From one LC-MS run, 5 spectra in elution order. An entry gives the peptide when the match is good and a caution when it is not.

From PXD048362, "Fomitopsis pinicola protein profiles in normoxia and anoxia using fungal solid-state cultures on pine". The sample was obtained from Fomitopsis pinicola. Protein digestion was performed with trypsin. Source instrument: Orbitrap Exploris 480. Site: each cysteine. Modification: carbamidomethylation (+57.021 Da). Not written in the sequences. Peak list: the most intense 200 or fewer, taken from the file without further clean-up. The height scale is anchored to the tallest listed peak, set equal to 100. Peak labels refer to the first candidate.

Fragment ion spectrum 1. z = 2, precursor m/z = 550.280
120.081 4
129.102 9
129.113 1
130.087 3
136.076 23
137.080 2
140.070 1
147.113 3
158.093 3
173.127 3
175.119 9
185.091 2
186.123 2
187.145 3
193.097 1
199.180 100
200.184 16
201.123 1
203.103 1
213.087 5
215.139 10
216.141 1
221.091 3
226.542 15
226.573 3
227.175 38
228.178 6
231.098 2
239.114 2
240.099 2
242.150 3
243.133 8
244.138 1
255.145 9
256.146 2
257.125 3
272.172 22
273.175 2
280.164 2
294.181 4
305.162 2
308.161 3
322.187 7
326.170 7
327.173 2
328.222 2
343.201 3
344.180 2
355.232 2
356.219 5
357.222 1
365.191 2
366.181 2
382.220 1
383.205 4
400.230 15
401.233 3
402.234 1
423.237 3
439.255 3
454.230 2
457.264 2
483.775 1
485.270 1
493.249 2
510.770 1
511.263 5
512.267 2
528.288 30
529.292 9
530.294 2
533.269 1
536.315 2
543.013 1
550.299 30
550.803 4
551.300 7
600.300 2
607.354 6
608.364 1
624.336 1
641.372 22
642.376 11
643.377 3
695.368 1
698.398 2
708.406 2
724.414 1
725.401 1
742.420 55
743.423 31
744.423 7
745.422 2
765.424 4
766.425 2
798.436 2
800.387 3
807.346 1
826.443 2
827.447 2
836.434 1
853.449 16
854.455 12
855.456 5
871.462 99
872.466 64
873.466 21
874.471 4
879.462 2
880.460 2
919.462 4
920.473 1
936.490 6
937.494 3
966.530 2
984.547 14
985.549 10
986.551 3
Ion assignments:
120.081 imm(F)
129.113 imm(R)
136.076 imm(Y)
137.080 imm(Y) isotope
158.093 y1-NH3+
175.119 y1+
193.097 a2+
221.091 b2+
423.237 y3+
536.315 y4+
607.354 y5+
708.406 y6+
765.424 y7+
766.425 y7+ isotope
879.462 y8+
880.460 y8+ isotope
919.462 y9-NH3+
920.473 y9-NH3+ isotope
936.490 y9+
937.494 y9+ isotope
Best candidate: YGNGTAIFTR - fairly confident, 85% or another sequence or form - doubtful, 15%
Formula: C49H74N14O15
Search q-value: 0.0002
From protein: methylmalonate-semialdehyde dehydrogenase (CoA acylating) (FOMPIDRAFT_1141209, S8EI46)
Location: 458-467
Measured neutral mass: 1098.545 Da
Apparently also in the isolation window: LLETLQQPR/2 at m/z 549.32, with b2+ 227.175, y2+ 272.172, b3+ 356.219, y3+ 400.230, b4+ 457.264, y4+ 528.288, y5+ 641.372, y6+ 742.420, y7+ 871.462, y8+ 984.547

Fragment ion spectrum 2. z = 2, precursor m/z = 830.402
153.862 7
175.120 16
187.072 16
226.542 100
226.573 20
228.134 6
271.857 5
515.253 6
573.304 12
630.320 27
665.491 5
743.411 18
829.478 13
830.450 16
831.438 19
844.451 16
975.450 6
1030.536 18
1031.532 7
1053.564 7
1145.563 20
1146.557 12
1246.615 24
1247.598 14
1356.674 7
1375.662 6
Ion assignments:
175.120 y1+
187.072 b2+
228.134 int VQ
515.253 b5+
573.304 y5+
630.320 y6+
743.411 y7+
844.451 y8+
1030.536 y9+
1031.532 y9+ isotope
1145.563 y10+
1146.557 y10+ isotope
1246.615 y11+
1356.674 y12-H2O+
Best candidate: DAVQTDWTLGPSVDR - confident, 99%
Formula: C71H110N20O26
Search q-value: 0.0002
Measured neutral mass: 1658.789 Da

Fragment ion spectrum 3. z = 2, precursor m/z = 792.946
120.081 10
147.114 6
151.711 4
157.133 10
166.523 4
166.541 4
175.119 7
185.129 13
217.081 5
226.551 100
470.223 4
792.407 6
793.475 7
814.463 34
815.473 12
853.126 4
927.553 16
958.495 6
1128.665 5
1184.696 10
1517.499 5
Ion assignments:
147.114 y1+
157.133 a2+
185.129 b2+
814.463 y8+
815.473 y8+ isotope
927.553 y9+
1184.696 y12+
Best candidate: LASEGTVLPDVGSLVK - fairly confident, 90%
Formula: C70H121N17O24
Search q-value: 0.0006
From protein: General negative regulator of transcription subunit 1 (FOMPIDRAFT_1059574, S8EB64)
Location: 289-304
Measured neutral mass: 1583.877 Da

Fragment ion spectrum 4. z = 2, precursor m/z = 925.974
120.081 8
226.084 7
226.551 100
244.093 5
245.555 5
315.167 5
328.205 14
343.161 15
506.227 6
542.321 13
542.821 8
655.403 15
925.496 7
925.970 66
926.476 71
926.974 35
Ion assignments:
120.081 imm(F)
226.084 b2-H2O+
244.093 b2+
315.167 a3+
343.161 b3+
506.227 b4+
542.321 y10++
542.821 y10++ isotope
655.403 y6+
Best candidate: (ac)-SNVYFDITVDGRPLGR - fairly confident, 90%
Formula: C82H127N23O26
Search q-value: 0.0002
From protein: Peptidyl-prolyl cis-trans isomerase (FOMPIDRAFT_1025379, S8DTA1)
Location: 2-17
Measured neutral mass: 1849.933 Da

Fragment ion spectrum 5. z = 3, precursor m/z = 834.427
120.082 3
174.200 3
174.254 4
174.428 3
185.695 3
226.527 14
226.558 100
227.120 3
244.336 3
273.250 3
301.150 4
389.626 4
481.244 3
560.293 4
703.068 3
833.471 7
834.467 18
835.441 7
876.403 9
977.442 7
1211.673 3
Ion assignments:
301.150 b3+
560.293 y4+
876.403 y8+
977.442 y9+
Best candidate: NSVISIDLSPAGSVLATGSGDWQAR - tentative, 60% or another sequence or form - tentative, 40%
Measured neutral mass: 2500.259 Da